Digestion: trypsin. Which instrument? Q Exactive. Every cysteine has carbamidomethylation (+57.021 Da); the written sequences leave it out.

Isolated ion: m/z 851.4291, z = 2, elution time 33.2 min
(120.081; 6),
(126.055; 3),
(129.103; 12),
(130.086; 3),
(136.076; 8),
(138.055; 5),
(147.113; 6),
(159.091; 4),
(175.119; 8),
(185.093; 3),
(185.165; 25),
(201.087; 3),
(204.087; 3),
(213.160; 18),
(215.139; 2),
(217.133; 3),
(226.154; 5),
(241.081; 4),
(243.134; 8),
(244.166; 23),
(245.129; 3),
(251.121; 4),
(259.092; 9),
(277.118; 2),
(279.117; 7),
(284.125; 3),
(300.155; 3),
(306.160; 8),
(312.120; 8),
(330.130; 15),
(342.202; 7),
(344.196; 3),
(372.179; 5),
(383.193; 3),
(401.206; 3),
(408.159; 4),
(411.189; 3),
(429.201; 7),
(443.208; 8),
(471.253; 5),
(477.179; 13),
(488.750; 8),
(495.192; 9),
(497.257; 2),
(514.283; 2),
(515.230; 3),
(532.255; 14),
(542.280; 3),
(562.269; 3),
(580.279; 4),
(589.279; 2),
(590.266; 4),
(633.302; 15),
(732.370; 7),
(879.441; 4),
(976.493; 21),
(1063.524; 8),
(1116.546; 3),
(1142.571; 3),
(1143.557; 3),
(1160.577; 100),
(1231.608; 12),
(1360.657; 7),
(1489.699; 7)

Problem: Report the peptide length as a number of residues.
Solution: It contains 15 residues.

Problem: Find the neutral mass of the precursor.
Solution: First m/z − 1.00728, then × 2: 1700.844 Da.

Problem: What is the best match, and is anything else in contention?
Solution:
1. VIEEAPSPFVTPEMR, almost certain

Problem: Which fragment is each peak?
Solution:
mz,ion
175.119,y1
306.160,y2
532.255,y4
633.302,y5
732.370,y6
879.441,y7
976.493,y8
488.750,y8++
1063.524,y9
1160.577,y10
1231.608,y11
1360.657,y12
1489.699,y13
213.160,b2
342.202,b3
542.280,b5
515.230,y4-NH3
1142.571,y10-H2O
1143.557,y10-NH3
185.165,a2
185.093,internal PS
201.087,internal EA
215.139,internal IE-CO
217.133,internal PF-CO
241.081,internal EE-H2O
243.134,internal IE
245.129,internal PF
259.092,internal EE
312.120,internal EEA-H2O
330.130,internal EEA
344.196,internal PFV
372.179,internal IEE
120.081,immonium F

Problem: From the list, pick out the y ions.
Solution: y1, y2, y4, y5, y6, y7, y8, y9, y10, y11, y12 and y13.

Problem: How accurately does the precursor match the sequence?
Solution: Calc. m/z 851.4295, error -0.4 ppm.